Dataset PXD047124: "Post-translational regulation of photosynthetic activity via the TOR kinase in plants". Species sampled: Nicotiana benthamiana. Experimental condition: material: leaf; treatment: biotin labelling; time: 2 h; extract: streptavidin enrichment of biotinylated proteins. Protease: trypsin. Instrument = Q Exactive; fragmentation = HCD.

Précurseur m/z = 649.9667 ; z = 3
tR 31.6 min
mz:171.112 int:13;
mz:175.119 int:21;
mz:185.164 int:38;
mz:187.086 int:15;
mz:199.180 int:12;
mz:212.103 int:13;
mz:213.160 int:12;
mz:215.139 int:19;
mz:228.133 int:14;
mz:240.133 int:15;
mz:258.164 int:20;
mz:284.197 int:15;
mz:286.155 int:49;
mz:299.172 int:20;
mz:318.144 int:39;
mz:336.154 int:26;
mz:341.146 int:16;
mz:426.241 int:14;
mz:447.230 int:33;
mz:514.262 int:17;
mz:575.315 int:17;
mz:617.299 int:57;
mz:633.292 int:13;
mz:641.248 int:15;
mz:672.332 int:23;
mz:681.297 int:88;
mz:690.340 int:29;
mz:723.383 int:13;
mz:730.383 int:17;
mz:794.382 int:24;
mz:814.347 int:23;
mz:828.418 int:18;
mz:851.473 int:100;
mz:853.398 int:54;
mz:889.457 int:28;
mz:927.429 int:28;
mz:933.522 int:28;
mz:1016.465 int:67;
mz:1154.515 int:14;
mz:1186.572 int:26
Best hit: VWLDPNEGNEISM[Oxidation]ANSR (fairly high, 90%)
Modifications: oxidation on M13
Precursor error: -0.5 ppm
Matched intensity: 32%
Bonds covered: 6 of 16
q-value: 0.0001
Measured neutral mass: 1946.878 Da
Order not fixed by the main ion series: V1-W2, L3-D4, P5-E10, S12-M13, A14-S16
Ions assigned: 681.297 is y6, 617.299 is y6-64, 286.155 is b2, 447.230 is y4, 794.382 is y7, 175.119 is y1, 730.383 is y7-64, 514.262 is b4, 341.146 is int. PNE, 641.248 is int. PNEGNE, 1154.515 is b10